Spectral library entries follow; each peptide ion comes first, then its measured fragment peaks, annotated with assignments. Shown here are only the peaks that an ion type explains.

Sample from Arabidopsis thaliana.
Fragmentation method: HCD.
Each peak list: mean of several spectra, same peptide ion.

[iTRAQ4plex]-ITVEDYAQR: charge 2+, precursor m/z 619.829
> 981.462,300 [y8]
> 880.417,112 [y7]
> 781.346,117 [y6]
> 702.379,260 [b5]
> 652.304,187 [y5]
> 587.352,72 [b4]
> 537.278,967 [y4]
> 520.252,77 [y4-NH3]
> 458.310,79 [b3]
> 440.299,53 [b3-H2O]
> 374.215,77 [y3]
> 359.242,141 [b2]
> 357.188,87 [y3-NH3]
> 344.144,83 [int. VED]
> 341.231,107 [b2-H2O]
> 303.177,61 [y2]
> 286.151,216 [y2-NH3]
> 279.098,58 [int. DY]
> 258.194,190 [b1]
> 251.102,63 [int. DY-CO]
> 245.077,59 [int. ED]
> 230.198,143 [a1]
> 201.123,122 [int. TV]
> 200.103,95 [int. AQ]
> 175.119,641 [y1]
> 173.128,141 [int. TV-CO]
> 158.092,157 [y1-NH3]
> 145.108,999 [tag ion]
> 136.076,335 [immonium Y]
Certainty: 99%

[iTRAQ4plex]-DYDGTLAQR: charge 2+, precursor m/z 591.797
> 923.458,250 [y8]
> 760.395,140 [y7]
> 696.296,147 [b5]
> 678.285,373 [b5-H2O]
> 668.298,53 [a5]
> 645.368,996 [y6]
> 627.358,72 [y6-H2O]
> 595.248,130 [b4]
> 538.227,419 [b3]
> 487.298,76 [y4]
> 423.200,114 [b2]
> 395.207,86 [a2]
> 374.215,119 [y3]
> 357.189,115 [y3-NH3]
> 303.178,64 [y2]
> 286.152,199 [y2-NH3]
> 279.096,52 [int. YD]
> 260.137,999 [b1]
> 251.102,57 [int. YD-CO]
> 200.103,145 [int. AQ]
> 175.119,762 [y1]
> 158.092,223 [y1-NH3]
> 145.109,193 [tag ion]
> 136.076,96 [immonium Y]
Certainty: 99%

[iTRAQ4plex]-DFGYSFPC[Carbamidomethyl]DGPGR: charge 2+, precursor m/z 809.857
> 992.425,38 [y9]
> 758.325,88 [y7]
> 741.301,29 [y7-NH3]
> 714.322,31 [b5]
> 696.311,106 [b5-H2O]
> 627.289,57 [b4]
> 464.226,201 [b3]
> 446.217,24 [b3-H2O]
> 430.139,27 [int. PC[Carbamidomethyl]DG]
> 407.205,64 [b2]
> 386.215,999 [y4]
> 379.211,53 [a2]
> 373.117,59 [int. PC[Carbamidomethyl]D]
> 369.188,131 [y4-NH3]
> 368.205,41 [y4-H2O]
> 329.193,59 [y3]
> 312.167,71 [y3-NH3]
> 260.137,364 [b1]
> 258.091,34 [int. PC[Carbamidomethyl]]
> 230.096,25 [int. PC[Carbamidomethyl]-CO]
> 215.114,50 [y2-NH3]
> 212.103,30 [int. GPG]
> 175.119,176 [y1]
> 158.092,68 [y1-NH3]
> 155.081,57 [int. GP]
> 145.108,147 [tag ion]
> 136.076,50 [immonium Y]
> 127.087,57 [int. GP-CO]
Certainty: 99%

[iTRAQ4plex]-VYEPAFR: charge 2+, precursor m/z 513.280
> 782.384,206 [y6]
> 536.285,203 [b3]
> 508.288,39 [a3]
> 490.278,707 [y4]
> 473.251,261 [y4-NH3]
> 407.239,59 [b2]
> 376.199,64 [y3-NH3]
> 322.188,56 [y2]
> 316.167,112 [int. PAF]
> 305.161,212 [y2-NH3]
> 293.114,71 [int. YE]
> 265.119,45 [int. YE-CO]
> 244.178,171 [b1]
> 219.113,41 [int. AF]
> 216.183,151 [a1]
> 191.118,70 [int. AF-CO]
> 175.119,599 [y1]
> 169.098,217 [int. PA]
> 158.093,238 [y1-NH3]
> 145.109,999 [tag ion]
> 141.102,115 [int. PA-CO]
> 136.076,183 [immonium Y]
Certainty: 99%

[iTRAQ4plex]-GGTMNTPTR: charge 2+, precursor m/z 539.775
> 877.421,200 [y8]
> 719.350,146 [y6]
> 706.335,106 [b6]
> 688.326,217 [b6-H2O]
> 605.286,773 [b5]
> 588.309,189 [y5]
> 577.297,104 [a5]
> 474.264,143 [y4]
> 473.234,110 [b4-H2O]
> 373.220,368 [y3]
> 360.202,483 [b3]
> 356.194,790 [y3-NH3]
> 342.191,473 [b3-H2O]
> 332.207,249 [a3]
> 216.098,143 [int. NT]
> 202.131,317 [b1]
> 199.108,291 [int. TP]
> 181.097,124 [int. TP-H2O]
> 175.119,999 [y1]
> 174.134,290 [a1]
> 171.113,241 [int. TP-CO]
> 158.093,334 [y1-NH3]
> 145.109,376 [tag ion]
Certainty: 99%